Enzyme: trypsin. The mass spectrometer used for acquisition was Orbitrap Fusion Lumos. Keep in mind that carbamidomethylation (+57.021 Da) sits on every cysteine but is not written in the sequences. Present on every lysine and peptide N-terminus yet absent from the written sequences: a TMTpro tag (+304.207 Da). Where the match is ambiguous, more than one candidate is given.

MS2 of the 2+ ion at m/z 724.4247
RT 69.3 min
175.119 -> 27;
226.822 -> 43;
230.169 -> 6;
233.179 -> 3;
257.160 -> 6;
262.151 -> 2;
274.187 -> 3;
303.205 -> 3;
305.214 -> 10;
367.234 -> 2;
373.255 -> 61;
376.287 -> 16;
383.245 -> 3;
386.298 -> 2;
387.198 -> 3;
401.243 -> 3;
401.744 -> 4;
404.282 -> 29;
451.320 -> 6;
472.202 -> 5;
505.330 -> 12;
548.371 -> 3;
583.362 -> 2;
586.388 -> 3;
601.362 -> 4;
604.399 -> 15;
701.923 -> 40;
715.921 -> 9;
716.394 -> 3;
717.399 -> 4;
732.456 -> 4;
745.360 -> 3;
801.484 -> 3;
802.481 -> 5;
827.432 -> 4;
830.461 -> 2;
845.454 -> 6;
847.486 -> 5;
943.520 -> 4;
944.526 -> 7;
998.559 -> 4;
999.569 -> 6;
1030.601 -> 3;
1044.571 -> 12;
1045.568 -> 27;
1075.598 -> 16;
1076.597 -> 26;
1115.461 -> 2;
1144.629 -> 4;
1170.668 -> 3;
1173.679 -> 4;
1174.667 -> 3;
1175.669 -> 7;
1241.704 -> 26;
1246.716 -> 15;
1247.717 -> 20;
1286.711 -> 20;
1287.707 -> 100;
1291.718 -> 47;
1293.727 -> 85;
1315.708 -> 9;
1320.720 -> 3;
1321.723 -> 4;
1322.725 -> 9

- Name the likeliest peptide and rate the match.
  VTVQS[+27.9949]LDVVR
Certainty: good, 90%

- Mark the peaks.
  175.12 y1 | 257.16 y2-NH3 | 274.19 y2 | 305.21 cleaved tag | 373.26 y3 | 376.29 a1 | 404.28 b1 | 472.20 internal QS[+27.9949]LD | 505.33 b2 | 583.36 y5-H2O | 586.39 b3-H2O | 601.36 y5 | 604.40 b3 | 715.92 prec-NH3++ | 716.39 y6 | 732.46 b4 | 827.43 y7-NH3 | 830.46 b5-NH3 | 847.49 b5 | 943.52 y8 | 1044.57 y9 | 1075.60 b7 | 1174.67 b8

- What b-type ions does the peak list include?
  b1, b2, b3, b4, b5, b7 and b8.

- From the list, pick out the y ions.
  y1, y2, y3, y5, y6, y8 and y9.